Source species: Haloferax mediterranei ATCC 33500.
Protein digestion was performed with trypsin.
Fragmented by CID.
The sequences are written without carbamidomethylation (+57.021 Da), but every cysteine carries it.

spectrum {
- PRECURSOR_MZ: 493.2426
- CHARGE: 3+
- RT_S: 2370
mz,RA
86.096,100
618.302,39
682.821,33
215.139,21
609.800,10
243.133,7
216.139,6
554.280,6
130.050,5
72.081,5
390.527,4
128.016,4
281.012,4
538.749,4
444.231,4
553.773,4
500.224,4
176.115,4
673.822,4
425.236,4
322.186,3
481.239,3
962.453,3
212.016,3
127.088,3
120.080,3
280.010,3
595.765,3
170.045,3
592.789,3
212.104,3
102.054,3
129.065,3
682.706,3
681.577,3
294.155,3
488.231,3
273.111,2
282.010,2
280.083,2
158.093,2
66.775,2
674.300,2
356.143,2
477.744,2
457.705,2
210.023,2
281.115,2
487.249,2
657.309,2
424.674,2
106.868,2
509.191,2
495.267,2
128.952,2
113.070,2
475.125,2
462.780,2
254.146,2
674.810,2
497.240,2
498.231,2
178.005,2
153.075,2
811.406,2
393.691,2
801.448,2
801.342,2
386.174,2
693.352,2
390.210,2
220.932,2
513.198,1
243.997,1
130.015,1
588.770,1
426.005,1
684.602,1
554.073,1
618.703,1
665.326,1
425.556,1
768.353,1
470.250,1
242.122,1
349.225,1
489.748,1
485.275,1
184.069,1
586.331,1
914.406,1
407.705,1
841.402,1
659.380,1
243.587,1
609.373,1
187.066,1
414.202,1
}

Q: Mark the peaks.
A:
* 86.096 = imm L/I
* 102.054 = imm E
* 120.080 = imm F
* 158.093 = y1-NH3
* 215.139 = a2
* 243.133 = b2
* 322.186 = y2
* 457.705 = b7++
* 481.239 = y7-NH3++
* 489.748 = y7++
* 553.773 = y8++
* 618.302 = y9++
* 673.822 = y10-H2O++
* 674.300 = y10-NH3++
* 682.821 = y10++
* 693.352 = y5
* 768.353 = b6-NH3
* 914.406 = b7

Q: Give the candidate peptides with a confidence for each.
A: LEEQEREEIFR (strong)